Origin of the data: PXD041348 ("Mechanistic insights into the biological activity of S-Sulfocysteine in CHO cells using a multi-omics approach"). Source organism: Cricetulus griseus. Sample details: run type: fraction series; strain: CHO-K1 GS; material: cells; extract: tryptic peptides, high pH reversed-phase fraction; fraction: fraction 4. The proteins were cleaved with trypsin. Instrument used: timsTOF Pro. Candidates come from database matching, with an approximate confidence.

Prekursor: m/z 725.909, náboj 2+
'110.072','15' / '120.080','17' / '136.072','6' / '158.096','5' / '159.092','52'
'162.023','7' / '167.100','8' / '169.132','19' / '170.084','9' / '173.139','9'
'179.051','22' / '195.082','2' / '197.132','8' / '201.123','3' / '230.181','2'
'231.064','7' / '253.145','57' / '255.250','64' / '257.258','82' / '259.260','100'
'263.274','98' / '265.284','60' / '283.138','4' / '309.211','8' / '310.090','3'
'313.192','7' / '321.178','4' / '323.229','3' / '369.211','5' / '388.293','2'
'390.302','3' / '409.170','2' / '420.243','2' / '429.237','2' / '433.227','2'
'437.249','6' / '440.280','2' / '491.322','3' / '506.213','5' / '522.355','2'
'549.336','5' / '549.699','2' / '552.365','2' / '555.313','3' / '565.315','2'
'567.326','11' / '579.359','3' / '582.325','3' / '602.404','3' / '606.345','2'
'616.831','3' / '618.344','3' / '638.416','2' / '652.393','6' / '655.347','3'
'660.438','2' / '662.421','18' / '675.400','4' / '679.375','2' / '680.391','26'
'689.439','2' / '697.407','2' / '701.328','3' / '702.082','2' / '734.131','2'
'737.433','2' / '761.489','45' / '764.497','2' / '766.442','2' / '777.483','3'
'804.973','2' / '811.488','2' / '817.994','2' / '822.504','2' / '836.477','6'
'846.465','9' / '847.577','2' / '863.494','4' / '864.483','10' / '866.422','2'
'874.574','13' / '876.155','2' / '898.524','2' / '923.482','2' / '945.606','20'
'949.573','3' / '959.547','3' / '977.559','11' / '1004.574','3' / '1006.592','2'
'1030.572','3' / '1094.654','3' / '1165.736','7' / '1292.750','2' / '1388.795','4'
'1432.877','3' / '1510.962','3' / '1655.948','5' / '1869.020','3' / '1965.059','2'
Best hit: (+304.21)-LMLVLAPVMC(+57.02)
Match confidence: 80%
Alternatives: something unlisted, probability 20%
Fragment assignments: b4 at 761.489, y1 at 179.051, b6 at 945.606, b3 at 662.421, b5 at 874.574, y4 at 506.213, b2 at 549.336, y2 at 310.090, a1 at 390.302